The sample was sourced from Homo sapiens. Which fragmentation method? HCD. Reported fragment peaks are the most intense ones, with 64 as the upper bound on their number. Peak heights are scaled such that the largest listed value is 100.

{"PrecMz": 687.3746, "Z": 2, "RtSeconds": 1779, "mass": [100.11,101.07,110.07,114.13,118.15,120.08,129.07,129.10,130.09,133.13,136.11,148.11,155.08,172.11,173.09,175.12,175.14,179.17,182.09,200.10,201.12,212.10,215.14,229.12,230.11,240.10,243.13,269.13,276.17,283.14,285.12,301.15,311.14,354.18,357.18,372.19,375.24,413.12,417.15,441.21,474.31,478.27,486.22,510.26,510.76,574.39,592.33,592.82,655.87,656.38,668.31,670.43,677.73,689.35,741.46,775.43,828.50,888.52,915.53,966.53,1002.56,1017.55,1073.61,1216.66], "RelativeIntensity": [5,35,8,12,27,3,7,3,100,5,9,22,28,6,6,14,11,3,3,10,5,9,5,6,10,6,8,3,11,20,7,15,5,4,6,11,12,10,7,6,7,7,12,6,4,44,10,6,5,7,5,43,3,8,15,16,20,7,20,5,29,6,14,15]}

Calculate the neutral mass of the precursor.
The neutral mass is 1372.735 Da, from (m/z − 1.00728) × 2.

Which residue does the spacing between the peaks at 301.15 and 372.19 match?
Between the peaks lies a gap of 71.04, matching alanine (A), for which the residue mass is 71.04.

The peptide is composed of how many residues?
14 residues.

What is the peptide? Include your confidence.
ATQASSSAPVVVTR (confidence 99%)

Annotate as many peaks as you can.
y1: 175.12
y2: 276.17
y3: 375.24
y4: 474.31
y6: 670.43
y7: 741.46
y8: 828.50
y9: 915.53
y10: 1002.56
y11: 1073.61
b2: 173.09
b3: 301.15
b4: 372.19
y12-H2O 2+: 592.33
y12-NH3 2+: 592.82
b2-H2O: 155.08
b3-H2O: 283.14
b4-H2O: 354.18
b5-H2O: 441.21
imm. Q: 101.07

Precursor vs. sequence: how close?
Theoretical m/z = 687.3728, thus error = +2.6 ppm.